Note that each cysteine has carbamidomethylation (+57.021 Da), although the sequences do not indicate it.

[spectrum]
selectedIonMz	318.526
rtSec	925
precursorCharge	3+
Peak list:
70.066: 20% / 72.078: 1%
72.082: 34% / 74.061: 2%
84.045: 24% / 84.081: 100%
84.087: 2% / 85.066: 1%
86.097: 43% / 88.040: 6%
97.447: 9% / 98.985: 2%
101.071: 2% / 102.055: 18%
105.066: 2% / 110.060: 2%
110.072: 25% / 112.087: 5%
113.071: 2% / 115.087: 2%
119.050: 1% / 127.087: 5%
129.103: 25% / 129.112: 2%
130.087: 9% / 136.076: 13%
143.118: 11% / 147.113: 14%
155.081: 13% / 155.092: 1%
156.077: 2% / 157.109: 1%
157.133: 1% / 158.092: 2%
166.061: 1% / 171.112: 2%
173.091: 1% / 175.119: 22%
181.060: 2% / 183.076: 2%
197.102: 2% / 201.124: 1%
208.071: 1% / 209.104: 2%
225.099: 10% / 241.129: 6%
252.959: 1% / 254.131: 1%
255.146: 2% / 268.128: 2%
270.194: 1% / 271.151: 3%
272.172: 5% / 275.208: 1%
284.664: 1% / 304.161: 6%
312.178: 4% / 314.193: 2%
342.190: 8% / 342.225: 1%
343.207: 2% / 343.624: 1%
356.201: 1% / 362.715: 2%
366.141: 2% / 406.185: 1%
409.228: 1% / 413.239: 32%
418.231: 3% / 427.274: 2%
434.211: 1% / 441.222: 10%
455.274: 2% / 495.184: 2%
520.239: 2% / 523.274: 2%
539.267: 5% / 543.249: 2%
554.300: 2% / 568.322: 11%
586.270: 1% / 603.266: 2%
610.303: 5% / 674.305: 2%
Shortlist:
1. KTRPQAPR: 0.99
Mods: none
Molecular formula: C40H72N16O11
Bonds covered: 6 of 7
Source protein: Endoplasmic reticulum junction formation protein lunapark (Lnpk, Q7TQ95)
Taxon: Mus musculus
Neutral mass: 952.556 Da
Assignments: 84.081 Imm-K-17, 413.239 y7^2, 84.045 Imm-Q-17, 175.119 y1, 70.066 Imm-P, 568.322 y5, 272.172 y2, 112.087 Imm-R-17, 101.071 Imm-Q, 362.715 y6^2, 158.092 y1-17, 255.146 y2-17, 74.061 Imm-T, 343.207 y3, 284.664 y5^2, 157.109 y1-18

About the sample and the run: The origin of the sample is Mus musculus. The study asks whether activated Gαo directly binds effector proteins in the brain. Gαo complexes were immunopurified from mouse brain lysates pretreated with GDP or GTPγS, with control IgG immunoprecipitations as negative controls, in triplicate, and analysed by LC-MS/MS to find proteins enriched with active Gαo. The sample: material: whole brain lysate immunoprecipitate; treatment: anti-Gαo IP, GDP; dose: 100 µM nucleotide; extract: gel plug in-gel tryptic digest. Proteolysis was carried out with trypsin. Tandem mass spectra were obtained on Q Exactive Plus by means of HCD fragmentation.